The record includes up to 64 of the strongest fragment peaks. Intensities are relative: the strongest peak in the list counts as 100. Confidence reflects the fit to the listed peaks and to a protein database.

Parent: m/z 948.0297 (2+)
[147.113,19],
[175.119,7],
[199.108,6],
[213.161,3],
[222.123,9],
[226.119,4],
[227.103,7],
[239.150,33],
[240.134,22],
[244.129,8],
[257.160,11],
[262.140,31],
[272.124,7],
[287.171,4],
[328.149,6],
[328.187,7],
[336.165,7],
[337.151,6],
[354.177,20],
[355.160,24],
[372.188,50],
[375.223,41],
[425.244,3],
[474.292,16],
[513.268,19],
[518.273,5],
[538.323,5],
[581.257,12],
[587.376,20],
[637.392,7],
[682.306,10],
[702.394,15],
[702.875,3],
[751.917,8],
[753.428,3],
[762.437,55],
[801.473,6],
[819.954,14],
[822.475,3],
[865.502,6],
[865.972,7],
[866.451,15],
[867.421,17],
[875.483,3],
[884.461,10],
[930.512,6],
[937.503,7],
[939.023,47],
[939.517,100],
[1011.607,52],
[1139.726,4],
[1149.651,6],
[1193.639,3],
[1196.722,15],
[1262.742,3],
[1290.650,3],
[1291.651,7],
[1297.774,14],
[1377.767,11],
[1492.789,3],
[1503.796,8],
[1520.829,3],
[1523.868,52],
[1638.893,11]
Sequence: QKDPETGKPLVDLVLDK
Confidence: firm, 99%
Competing matches: n/a
Modifications: none; Precursor mass error: +2.0 ppm; Intensity explained: 85%; Cleavages seen: 11 of 16; Source protein: 6-phosphogluconate dehydrogenase, decarboxylating (gnd, Q1DDR1); Protein's organism: Myxococcus xanthus; Neutral mass: 1894.045 Da; Order not fixed by the main ion series: Q1-K2, P4-E5, G7-K8, P9-L10, V11-D12
Peak identities: y1 (147.113), PE-CO internal (199.108), LV internal (213.161), PE internal (227.103), b2-H2O (239.150), b2-NH3 (240.134), y2-H2O (244.129), b2 (257.160), y2 (262.140), TGK internal (287.171), PET internal (328.149), LVD internal (328.187), b3-H2O (354.177), b3-NH3 (355.160), b3 (372.188), y3 (375.223), y4 (474.292), PETGK internal (513.268), PLVDL internal (538.323), b5-NH3 (581.257), y5 (587.376), PLVDLV internal (637.392), b6-NH3 (682.306), b13-NH3^2 (702.875), b14-H2O^2 (751.917), y14-H2O^2 (753.428), y14^2 (762.437), y7 (801.473), y15^2 (819.954), b16-H2O^2 (865.972), b8-NH3 (867.421), y16-NH3^2 (875.483), precursor-H2O^2 (939.023), precursor-NH3^2 (939.517), y9 (1011.607), y11 (1196.722), b12-NH3 (1291.651), y12 (1297.774), b14-NH3 (1503.796), b14 (1520.829), y14 (1523.868), y15 (1638.893)

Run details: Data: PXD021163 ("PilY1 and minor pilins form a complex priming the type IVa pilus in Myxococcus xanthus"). In terms of species, the sample is from Myxococcus xanthus DK 1622. Conditions of this sample: strain: DK1622 derivative. Digestion: trypsin. For these measurements the instrument was Q Exactive.